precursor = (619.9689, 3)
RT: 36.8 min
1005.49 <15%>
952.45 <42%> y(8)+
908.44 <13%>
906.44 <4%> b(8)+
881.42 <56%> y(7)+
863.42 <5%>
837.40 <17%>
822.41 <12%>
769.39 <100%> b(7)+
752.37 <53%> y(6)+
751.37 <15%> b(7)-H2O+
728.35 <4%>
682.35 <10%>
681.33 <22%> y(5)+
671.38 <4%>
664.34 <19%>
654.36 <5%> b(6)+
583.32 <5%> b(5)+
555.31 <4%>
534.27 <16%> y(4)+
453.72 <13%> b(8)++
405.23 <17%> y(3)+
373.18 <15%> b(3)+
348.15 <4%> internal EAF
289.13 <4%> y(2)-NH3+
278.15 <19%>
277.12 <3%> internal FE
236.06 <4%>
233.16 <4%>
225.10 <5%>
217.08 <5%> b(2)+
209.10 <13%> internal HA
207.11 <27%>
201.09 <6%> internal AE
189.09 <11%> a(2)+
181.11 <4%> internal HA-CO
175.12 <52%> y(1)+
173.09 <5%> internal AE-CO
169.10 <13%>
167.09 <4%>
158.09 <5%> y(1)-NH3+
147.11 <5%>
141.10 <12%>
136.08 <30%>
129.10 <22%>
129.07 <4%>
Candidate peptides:
  SERPIADHAEAFEVMR, 99%
Elemental formula: C79H124N24O26S | Calculated mass: 1856.8839 Da | Precursor mass error: +0.5 ppm | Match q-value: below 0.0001 | Neutral mass: 1856.885 Da | Residues the ladder does not order: S1-E2, P4-I5, V14-M15

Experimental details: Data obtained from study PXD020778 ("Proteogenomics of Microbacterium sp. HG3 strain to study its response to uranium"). The biological material was derived from Microbacterium sp. The proteins were cleaved with trypsin. For these measurements the instrument was Q Exactive HF.